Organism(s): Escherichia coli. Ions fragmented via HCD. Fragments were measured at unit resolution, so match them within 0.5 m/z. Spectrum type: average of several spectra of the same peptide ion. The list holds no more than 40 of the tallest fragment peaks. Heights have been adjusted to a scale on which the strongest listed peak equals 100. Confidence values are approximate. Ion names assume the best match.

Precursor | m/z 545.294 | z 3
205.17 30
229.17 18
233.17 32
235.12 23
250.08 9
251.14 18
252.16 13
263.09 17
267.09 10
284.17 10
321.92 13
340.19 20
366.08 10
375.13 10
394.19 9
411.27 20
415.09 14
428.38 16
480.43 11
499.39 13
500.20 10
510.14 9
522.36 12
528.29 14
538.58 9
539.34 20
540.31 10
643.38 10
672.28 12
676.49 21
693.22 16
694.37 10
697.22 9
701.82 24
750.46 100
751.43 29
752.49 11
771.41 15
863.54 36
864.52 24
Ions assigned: 480.43 is y4 | 750.46 is y7 +GNV | 863.54 is y8 +I | 233.17 is b2 +MT | 643.38 is b7 | 771.41 is b8 +Q | 528.29 is b11 2+ +IGN | 229.17 is y2-NH3 | 205.17 is a2 | 539.34 is parent-H2O 3+ | 751.43 is y7 isotope | 864.52 is y8 isotope
Candidates, best first:
#1 MTPGGQAQIGNVDL[+6.0201]VK, 90%
PTMs: a heavy SILAC label on L14
Calculated mass: 1632.8601 Da
Explained intensity: 47%
Bonds covered: 6 of 15
Protein: DNA-binding transcriptional dual regulator NagC (nagC, P0AF20)
Species: Escherichia coli
Residues whose order the peaks leave open: M1-T2, P3-A7, G10-N11, D13-K16